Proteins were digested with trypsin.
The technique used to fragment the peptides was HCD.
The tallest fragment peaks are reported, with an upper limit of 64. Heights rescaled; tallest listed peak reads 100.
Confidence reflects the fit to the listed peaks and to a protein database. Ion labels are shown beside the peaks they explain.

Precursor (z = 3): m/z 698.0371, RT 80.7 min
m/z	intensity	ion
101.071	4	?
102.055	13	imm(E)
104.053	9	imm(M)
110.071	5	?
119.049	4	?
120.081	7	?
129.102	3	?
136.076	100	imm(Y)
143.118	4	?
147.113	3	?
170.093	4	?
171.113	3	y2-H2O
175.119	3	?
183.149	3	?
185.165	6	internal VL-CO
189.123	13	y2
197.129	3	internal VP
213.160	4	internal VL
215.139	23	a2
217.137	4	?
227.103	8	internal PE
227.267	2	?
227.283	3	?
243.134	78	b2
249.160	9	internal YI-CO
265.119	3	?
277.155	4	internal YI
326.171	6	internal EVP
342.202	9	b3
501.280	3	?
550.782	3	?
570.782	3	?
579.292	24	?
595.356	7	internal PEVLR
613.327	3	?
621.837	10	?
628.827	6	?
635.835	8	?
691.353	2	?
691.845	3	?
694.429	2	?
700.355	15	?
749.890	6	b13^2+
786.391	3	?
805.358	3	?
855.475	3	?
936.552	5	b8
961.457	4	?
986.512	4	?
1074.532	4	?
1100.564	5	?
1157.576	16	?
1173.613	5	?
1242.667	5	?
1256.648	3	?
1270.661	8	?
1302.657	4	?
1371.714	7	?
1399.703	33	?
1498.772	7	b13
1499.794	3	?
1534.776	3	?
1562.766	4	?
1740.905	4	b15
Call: IEVPEVLRPYMNGLEYIG
How sure: 0.90
Modified residues: none
Molecular formula: C96H150N22O28S
Calculated monoisotopic mass: 2091.0711 Da
Mass error: +8.8 ppm
Explained intensity: 56%
Backbone bonds with an ion: 6 of 17
Observed mass: 2091.089 Da
Residues whose order the peaks leave open: I1-E2, P4-R8, P9-G13, L14-E15, I17-G18